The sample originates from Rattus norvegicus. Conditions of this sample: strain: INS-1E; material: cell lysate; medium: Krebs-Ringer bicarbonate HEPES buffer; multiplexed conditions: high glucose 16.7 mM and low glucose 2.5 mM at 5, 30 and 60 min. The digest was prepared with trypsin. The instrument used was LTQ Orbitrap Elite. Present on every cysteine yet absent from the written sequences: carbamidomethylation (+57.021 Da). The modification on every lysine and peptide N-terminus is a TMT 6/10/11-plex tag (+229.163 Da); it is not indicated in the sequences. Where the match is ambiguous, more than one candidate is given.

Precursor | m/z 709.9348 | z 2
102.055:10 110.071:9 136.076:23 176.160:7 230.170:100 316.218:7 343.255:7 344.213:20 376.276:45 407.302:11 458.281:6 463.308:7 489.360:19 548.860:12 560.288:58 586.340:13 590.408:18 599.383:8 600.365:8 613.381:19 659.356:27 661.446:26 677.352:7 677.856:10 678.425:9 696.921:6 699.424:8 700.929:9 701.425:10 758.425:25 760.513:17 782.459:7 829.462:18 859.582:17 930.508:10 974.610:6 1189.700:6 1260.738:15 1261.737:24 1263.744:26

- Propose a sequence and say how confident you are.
  - NTDVVATLK (very high, 99%)

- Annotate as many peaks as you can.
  {"y1": 376.276, "y2": 489.360, "y3": 590.408, "y4": 661.446, "y5": 760.513, "y6": 859.582, "y7": 974.610, "b1": 344.213, "b3": 560.288, "b4": 659.356, "b5": 758.425, "b6": 829.462, "b7": 930.508, "a1": 316.218, "p-H2O++": 700.929, "p-NH3++": 701.425, "tag ion": 230.170}

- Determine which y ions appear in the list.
  y1, y2, y3, y4, y5, y6 and y7.

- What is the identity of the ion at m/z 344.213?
  m/z 344.213: b1, the first residue (N), charge 1+.

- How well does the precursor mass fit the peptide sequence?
  By calculation the m/z is 709.9346, which means an error of +0.3 ppm.